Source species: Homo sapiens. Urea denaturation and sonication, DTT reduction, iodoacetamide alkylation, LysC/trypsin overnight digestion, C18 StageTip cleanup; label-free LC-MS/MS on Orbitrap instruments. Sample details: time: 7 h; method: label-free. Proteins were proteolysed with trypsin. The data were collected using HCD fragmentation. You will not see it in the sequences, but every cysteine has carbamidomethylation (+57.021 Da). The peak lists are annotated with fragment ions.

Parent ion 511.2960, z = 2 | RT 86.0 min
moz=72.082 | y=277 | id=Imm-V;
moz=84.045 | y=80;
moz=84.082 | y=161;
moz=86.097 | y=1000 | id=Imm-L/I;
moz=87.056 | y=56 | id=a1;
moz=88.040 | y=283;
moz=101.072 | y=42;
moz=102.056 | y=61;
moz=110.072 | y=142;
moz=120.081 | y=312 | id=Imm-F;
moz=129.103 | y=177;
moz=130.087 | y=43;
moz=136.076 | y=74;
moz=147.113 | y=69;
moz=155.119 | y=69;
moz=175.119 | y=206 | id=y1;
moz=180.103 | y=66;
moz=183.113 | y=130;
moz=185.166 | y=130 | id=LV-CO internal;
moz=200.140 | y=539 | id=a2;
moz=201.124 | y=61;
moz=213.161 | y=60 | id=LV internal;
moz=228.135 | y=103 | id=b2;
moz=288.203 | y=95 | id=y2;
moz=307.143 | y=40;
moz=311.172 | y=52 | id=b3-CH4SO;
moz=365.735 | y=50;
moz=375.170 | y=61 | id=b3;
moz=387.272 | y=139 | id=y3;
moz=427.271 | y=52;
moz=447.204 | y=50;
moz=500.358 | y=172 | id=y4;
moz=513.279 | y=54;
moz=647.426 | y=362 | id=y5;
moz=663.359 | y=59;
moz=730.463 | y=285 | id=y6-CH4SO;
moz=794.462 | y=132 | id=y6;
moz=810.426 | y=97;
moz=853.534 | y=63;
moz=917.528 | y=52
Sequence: NLM(+15.99)FLVLR (0.99)
PTMs: oxidation on M3; Precursor error: -1.5 ppm; Intensity explained: 67%; Protein match: Asparagine--tRNA ligase, cytoplasmic (NARS1, O43776); Protein's organism: Homo sapiens